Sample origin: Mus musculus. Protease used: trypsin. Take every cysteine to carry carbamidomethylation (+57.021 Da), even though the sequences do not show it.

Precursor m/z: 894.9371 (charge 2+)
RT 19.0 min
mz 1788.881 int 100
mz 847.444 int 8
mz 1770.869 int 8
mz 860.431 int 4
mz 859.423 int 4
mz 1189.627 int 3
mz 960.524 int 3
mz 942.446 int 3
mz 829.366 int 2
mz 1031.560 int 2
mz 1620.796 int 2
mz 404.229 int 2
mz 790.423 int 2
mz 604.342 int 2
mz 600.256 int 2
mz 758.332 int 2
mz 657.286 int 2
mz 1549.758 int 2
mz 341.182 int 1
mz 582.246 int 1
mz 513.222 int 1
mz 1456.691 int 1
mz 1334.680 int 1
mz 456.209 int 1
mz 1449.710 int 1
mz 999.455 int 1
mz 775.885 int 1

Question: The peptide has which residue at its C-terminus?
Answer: Lysine, written K.

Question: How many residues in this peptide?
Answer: Residue count: 18.

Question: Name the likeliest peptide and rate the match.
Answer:
1. APATDGSGTALGWTVAWK, 90%

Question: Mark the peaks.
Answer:
mz,ion
404.229,y3 +AWK
604.342,y5 +TV
790.423,y6 +W
847.444,y7 +G
960.524,y8 +L
1031.560,y9 +A
1189.627,y11 +GT
1549.758,y15
1620.796,y16 +A
859.423,y17++ +P
341.182,b4
456.209,b5 +D
513.222,b6 +G
600.256,b7 +S
657.286,b8 +G
758.332,b9 +T
829.366,b10 +A
942.446,b11 +L
999.455,b12 +G
1456.691,b16
582.246,b7-H2O
1788.881,precursor

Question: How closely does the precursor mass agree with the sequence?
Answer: Error -13.7 ppm vs. calculated m/z 894.9494.